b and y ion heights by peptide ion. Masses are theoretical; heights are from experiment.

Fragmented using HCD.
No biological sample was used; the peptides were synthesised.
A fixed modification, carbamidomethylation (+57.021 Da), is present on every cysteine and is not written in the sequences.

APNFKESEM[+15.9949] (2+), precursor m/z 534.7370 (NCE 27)
m=499.218 i=100 y8^2
m=900.377 i=31 y7
m=166.053 i=24 y1
m=786.334 i=15 y6
m=639.265 i=12 y5
m=169.097 i=11 b2
m=903.421 i=10 b8
m=283.140 i=3 b3
m=382.128 i=3 y3
m=430.208 i=3 b4
m=450.692 i=3 y7^2
m=774.378 i=3 b7
m=997.430 i=3 y8
m=295.096 i=2 y2
m=511.170 i=2 y4
m=558.303 i=2 b5
m=687.346 i=2 b6
m=452.214 i=1 b8^2

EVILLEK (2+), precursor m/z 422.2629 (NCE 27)
m=502.324 i=100 y4
m=389.239 i=76 y3
m=615.408 i=65 y5
m=276.155 i=33 y2
m=147.113 i=18 y1
m=308.207 i=18 y5^2
m=229.118 i=11 b2
m=251.665 i=2 y4^2
m=342.202 i=2 b3
m=714.476 i=2 y6

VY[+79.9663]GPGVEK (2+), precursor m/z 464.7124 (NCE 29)
m=829.349 i=100 y7
m=586.320 i=91 y6
m=343.105 i=43 b2
m=554.201 i=21 b5
m=529.298 i=17 y5
m=147.113 i=16 y1
m=276.155 i=16 y2
m=653.269 i=13 b6
m=400.127 i=12 b3
m=432.245 i=5 y4
m=375.224 i=4 y3
m=782.312 i=3 b7

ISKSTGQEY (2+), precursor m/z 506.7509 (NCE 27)
m=899.411 i=100 y8
m=182.081 i=65 y1
m=812.378 i=47 y7
m=831.421 i=44 b8
m=702.378 i=31 b7
m=201.123 i=25 b2
m=416.214 i=19 b8^2
m=311.124 i=12 y2
m=351.693 i=7 b7^2
m=574.320 i=6 b6

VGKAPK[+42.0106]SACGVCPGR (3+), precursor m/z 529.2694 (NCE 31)
m=645.314 i=100 y6
m=489.224 i=87 y4
m=805.344 i=87 y7
m=329.193 i=49 y3
m=615.790 i=32 y11^2
m=743.866 i=24 y14^2
m=588.292 i=23 y5
m=356.229 i=19 b4
m=963.414 i=19 y9
m=403.176 i=18 y7^2
m=876.381 i=18 y8
m=781.457 i=16 b8
m=355.713 i=13 b7^2
m=623.388 i=13 b6
m=245.116 i=12 y4^2
m=710.420 i=11 b7
m=998.509 i=11 b10
m=312.197 i=9 b6^2
m=175.119 i=8 y1
m=391.232 i=8 b8^2
m=651.308 i=8 y12^2
m=285.192 i=7 b3
m=715.356 i=6 y13^2
m=157.097 i=5 b2
m=499.758 i=5 b10^2
m=1230.572 i=5 y11
m=165.100 i=4 y3^2
m=232.140 i=4 y2
m=941.487 i=4 b9
m=1097.577 i=4 b11
m=438.694 i=1 y8^2
m=471.247 i=1 b9^2
m=549.292 i=1 b11^2
m=1133.519 i=1 y10